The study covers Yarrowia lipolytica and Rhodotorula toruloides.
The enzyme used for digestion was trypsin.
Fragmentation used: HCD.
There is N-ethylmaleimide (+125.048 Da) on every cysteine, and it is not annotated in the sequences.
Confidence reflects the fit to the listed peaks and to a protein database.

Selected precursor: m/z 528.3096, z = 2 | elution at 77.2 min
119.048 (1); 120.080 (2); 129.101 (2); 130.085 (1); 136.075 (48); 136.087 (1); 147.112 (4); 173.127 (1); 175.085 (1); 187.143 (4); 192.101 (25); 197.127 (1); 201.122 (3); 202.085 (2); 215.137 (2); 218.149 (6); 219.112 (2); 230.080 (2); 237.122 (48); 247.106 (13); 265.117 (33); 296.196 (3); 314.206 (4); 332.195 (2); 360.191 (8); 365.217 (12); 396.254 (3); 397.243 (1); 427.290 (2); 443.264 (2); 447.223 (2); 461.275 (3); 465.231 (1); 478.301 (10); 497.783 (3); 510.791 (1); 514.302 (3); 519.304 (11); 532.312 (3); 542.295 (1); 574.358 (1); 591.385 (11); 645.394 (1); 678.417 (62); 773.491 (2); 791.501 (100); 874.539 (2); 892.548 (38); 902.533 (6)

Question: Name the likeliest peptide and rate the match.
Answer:
1) YTISLLFAK (confident, 99%)

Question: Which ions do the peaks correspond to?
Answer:
147.112	y1
218.149	y2
365.217	y3
478.301	y4
591.385	y5
296.196	y5++
678.417	y6
791.501	y7
396.254	y7++
892.548	y8
265.117	b2
465.231	b4
129.101	y1-H2O
130.085	y1-NH3
201.122	y2-NH3
461.275	y4-NH3
574.358	y5-NH3
773.491	y7-H2O
874.539	y8-H2O
247.106	b2-H2O
360.191	b3-H2O
447.223	b4-H2O
237.122	a2
519.304	precursor-H2O++
187.143	internal TI-CO
197.127	internal TI-H2O
215.137	internal TI
219.112	internal FA
314.206	internal ISL
332.195	internal LFA
427.290	internal ISLL
120.080	immonium F
136.075	immonium Y

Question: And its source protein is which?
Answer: BY PROTMAP: gi|472584877|gb|EMS22452.1| dTDP-4-dehydrorhamnose reductase [Rhodosporidium toruloides NP11] gi|647400988|emb|CDR46904.1| RHTO0S13e03136g1_1 [Rhodosporidium toruloides] (FGENESH: predicted gene_18.22, A0A0K3CSJ7, Rhodotorula toruloides), residues 239 to 247.

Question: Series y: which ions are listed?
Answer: y1, y2, y3, y4, y5, y6, y7 and y8.

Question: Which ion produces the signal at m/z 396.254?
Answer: That's y7++ at m/z 396.254, in other words the last 7 residues (ISLLFAK), charge 2+.